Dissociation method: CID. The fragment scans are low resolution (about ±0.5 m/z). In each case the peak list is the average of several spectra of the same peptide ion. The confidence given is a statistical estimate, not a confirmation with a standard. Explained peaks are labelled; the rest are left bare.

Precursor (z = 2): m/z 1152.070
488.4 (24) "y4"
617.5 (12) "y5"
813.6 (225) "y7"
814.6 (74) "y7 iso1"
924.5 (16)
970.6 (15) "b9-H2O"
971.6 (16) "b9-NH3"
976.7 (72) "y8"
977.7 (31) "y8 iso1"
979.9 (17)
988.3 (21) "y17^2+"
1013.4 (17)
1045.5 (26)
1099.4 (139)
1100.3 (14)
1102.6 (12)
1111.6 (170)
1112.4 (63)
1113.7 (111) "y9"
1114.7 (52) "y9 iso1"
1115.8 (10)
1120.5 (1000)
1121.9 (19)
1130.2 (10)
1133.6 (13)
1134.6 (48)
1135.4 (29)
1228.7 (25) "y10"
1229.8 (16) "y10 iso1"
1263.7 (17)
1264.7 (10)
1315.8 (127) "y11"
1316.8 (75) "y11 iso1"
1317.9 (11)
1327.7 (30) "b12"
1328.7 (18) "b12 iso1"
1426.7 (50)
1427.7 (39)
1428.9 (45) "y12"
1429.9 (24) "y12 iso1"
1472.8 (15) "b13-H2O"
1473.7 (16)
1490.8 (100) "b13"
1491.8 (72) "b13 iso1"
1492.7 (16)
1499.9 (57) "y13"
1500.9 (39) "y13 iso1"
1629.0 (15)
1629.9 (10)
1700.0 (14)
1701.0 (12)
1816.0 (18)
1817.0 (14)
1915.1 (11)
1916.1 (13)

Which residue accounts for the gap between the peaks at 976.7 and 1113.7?
A difference of 137.0 is observed; it matches histidine (H), residue mass 137.1.

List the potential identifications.
  LTNQM[Oxidation]AEAISDHYPVEVTLR, 99%

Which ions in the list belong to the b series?
b12 and b13.

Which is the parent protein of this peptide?
Deoxyribonuclease-1 (Dnase1, P21704), residues 263 to 282.

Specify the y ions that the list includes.
y4, y5, y7, y8, y9, y10, y11, y12, y13 and y17.